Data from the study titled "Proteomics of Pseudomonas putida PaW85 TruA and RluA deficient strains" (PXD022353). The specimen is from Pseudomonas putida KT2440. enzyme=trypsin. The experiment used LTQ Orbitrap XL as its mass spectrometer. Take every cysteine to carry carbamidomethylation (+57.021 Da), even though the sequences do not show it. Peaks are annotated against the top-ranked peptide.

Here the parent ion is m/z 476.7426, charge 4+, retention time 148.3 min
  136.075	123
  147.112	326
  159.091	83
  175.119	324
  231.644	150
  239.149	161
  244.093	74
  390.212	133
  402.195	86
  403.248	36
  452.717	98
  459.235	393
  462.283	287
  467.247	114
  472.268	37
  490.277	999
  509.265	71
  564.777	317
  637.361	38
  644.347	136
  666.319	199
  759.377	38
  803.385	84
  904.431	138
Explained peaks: 147.112 = y1 | 390.212 = y3 | 666.319 = y5 | 803.385 = y6 | 402.195 = y6^2+ | 904.431 = y7 | 452.717 = y7^2+ | 509.265 = y8^2+ | 403.248 = b3 | 490.277 = b4 | 644.347 = b6 | 759.377 = b7 | 564.777 = y9-17^2+ | 239.149 = b2-17 | 472.268 = b4-18 | 462.283 = a4 | 244.093 = int(DQ) | 159.091 = imm. W
Leading candidate: VRFSPGDQITHFEGWK - 0.99
Modified residues: none
Formula: C88H126N24O24
Error: +1.9 ppm
Explained intensity: 74%
Source protein: RNA polymerase-associated protein RapA (rapA, Q88NR0)
Organism: Pseudomonas putida
Measured neutral mass: 1902.941 Da
Order not shown by the fragments: V1-F3, P5-G6, F12-E13, G14-W15